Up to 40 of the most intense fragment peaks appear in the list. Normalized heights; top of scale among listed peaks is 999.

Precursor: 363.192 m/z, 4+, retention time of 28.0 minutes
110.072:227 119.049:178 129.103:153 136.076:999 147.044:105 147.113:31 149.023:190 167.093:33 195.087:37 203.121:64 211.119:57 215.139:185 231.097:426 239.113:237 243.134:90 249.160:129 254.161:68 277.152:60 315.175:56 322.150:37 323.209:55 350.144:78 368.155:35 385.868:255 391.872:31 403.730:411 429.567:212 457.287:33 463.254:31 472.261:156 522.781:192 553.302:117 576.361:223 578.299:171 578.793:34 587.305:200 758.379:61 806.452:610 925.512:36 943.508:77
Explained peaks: 231.097 (y_2); 553.302 (y_5); 806.452 (y_7); 403.730 (y_7++); 943.508 (y_8); 472.261 (y_8++); 315.175 (y_8+++); 522.781 (y_9++); 587.305 (y_10++); 391.872 (y_10+++); 429.567 (y_11+++); 277.152 (b_2); 463.254 (y_8-H2O++); 578.299 (y_10-H2O++); 578.793 (y_10-NH3++); 249.160 (a_2); 211.119 (int. TH-CO); 215.139 (int. LE-CO); 239.113 (int. TH); 243.134 (int. LE); 254.161 (int. PR); 323.209 (int. PPK); 350.144 (int. ETH-H2O); 368.155 (int. ETH); 576.361 (int. PRPPK); 110.072 (imm(H)); 136.076 (imm(Y))
ID: YLETHPRPPKPD, 99%
Modifications: none
Chemical formula: C66H100N18O19
Calculated monoisotopic mass: 1448.7412 Da
Explained intensity: 81%
Cleavages seen: 7 of 11
Protein's organism: Homo sapiens
Measured neutral mass: 1448.739 Da
Order not shown by the fragments: P6-R7, P8-K10, P11-D12

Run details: Sample: Homo sapiens. These are HCD spectra.